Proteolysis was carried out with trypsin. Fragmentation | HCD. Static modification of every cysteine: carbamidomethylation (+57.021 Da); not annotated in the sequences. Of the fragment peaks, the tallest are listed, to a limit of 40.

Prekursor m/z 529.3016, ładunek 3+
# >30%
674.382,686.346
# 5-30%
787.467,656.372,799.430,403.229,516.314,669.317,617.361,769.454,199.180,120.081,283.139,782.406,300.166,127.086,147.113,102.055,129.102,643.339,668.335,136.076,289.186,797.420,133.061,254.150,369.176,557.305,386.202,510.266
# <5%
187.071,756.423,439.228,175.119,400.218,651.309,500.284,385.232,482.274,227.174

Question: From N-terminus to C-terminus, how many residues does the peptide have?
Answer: Residues: 15.

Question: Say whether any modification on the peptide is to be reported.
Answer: Yes, record carbamylation on the N-terminus.

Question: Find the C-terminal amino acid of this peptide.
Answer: The residue is lysine (K).

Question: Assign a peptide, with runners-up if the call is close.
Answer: (carb)-KQSLGELIGTLNAAK
Conf.: 0.99

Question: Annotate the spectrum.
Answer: imm(E) 102.055, y1-H2O 129.102, y1 147.113, int(GE) 187.071, int(LI-CO) 199.180, int(LI) 227.174, b2-NH3 283.139, y3 289.186, b2 300.166, y8-H2O^2+ 385.232, y4-NH3 386.202, b7^2+ 400.218, y4 403.229, b4-H2O 482.274, b4 500.284, y5 516.314, b5 557.305, y6 617.361, y7-H2O 656.372, b6-H2O 668.335, b6-NH3 669.317, y7 674.382, b6 686.346, y8-H2O 769.454, b7-NH3 782.406, y8 787.467, b7 799.430

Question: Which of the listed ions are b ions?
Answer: b2, b4, b5, b6 and b7.

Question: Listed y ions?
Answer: y1, y3, y4, y5, y6, y7 and y8.

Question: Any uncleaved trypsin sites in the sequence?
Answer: 1: after K1.